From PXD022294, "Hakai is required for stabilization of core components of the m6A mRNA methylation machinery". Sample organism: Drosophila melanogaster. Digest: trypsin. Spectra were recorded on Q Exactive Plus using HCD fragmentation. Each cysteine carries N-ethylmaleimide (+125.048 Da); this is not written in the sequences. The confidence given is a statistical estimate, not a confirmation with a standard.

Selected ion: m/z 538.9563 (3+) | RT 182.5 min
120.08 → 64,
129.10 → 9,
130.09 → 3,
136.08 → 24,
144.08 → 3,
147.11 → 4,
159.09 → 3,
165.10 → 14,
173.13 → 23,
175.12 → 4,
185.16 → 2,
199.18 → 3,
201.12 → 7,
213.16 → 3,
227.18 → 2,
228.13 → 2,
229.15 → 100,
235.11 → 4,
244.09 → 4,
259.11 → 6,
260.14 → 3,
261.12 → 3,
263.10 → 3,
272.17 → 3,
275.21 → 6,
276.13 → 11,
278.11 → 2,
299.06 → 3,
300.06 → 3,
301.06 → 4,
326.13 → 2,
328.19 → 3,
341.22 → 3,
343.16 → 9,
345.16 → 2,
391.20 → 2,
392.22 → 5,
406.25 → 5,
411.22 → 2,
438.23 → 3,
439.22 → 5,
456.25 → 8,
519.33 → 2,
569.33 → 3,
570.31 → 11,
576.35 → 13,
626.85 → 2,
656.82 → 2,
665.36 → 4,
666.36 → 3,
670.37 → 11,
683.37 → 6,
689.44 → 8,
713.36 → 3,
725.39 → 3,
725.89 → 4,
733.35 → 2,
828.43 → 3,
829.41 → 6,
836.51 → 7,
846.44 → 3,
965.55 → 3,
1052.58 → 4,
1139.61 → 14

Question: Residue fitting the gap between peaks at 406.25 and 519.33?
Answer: That is a gap of 113.08, so it matches leucine or isoleucine (L/I) (residue mass 113.08).

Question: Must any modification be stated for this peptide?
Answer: Modifications to report: none.

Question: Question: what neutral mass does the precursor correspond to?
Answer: Mass (neutral) 1613.847 Da, computed as (m/z − 1.00728) × 3.

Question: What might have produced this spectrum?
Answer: FQSISSEFLGLMKK (confidence 0.99)

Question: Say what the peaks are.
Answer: Imm-F 120.08 | y1-H2O+ 129.10 | y1-NH3+ 130.09 | y1+ 147.11 | b2-NH3+ 259.11 | y2+ 275.21 | b2+ 276.13 | b3-H2O+ 345.16 | y3+ 406.25 | y4+ 519.33 | y10++ 570.31 | y5+ 576.35 | y11++ 626.85 | y12++ 670.37 | y6+ 689.44 | y13-H2O++ 725.39 | y7+ 836.51 | y8+ 965.55 | y9+ 1052.58 | y10+ 1139.61
Another precursor seems to contribute: QDVLINYPL (2+), giving y2+ 229.15 | b2+ 244.09 | b3+ 343.16 | y3+ 392.22 | b4+ 456.25 | b5+ 569.33 | b6+ 683.37 | b7+ 846.44